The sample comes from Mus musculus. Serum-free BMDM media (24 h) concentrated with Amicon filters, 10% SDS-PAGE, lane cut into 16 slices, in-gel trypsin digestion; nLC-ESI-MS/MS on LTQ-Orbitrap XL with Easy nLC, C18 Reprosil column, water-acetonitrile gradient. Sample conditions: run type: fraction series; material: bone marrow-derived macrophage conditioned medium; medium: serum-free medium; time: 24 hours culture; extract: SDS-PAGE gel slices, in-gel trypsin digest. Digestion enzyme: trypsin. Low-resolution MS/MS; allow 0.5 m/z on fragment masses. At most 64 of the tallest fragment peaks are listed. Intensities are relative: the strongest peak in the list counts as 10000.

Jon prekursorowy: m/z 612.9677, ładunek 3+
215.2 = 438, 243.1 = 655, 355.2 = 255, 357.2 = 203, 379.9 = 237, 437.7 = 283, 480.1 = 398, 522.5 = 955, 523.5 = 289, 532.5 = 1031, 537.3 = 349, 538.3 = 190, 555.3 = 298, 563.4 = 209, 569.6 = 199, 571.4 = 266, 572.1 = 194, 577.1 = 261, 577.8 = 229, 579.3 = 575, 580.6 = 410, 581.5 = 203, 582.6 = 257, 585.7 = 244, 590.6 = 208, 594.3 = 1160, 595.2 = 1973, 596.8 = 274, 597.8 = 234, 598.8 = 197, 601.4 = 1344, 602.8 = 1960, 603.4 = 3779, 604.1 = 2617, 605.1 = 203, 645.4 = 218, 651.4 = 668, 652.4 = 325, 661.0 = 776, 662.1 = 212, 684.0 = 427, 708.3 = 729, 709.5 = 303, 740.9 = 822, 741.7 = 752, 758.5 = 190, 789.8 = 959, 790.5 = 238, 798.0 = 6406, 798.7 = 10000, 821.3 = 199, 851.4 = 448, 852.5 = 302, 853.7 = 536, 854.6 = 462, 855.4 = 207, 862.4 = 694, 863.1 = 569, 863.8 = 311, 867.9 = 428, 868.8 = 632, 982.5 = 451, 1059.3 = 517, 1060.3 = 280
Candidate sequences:
1) LENC(cam)NYAVDLGKNQAK (0.99)
PTMs: carbamidomethylation on C4 | Precursor mass error: -1.3 ppm | Matched intensity: 34% | Bonds covered: 8 of 15 | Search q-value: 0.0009 | Source protein: Plastin-2 (Lcp1, Q61233) | Protein positions: 457-472 | Measured neutral mass: 1835.881 Da | Residues whose order the peaks leave open: A7-D9, G11-K16
Annotation: a2 (215.2), b2 (243.1), b3 (357.2), y10++ (522.5), y14+++ (532.5), y5-NH3 (571.4), y11-H2O++ or y11-NH3++ (595.2), b10++ (596.8), y11++ (604.1), y6 (645.4), y12++ (661.0), y13++ (740.9), y7 (758.5), y14++ (798.0), y15++ (862.4)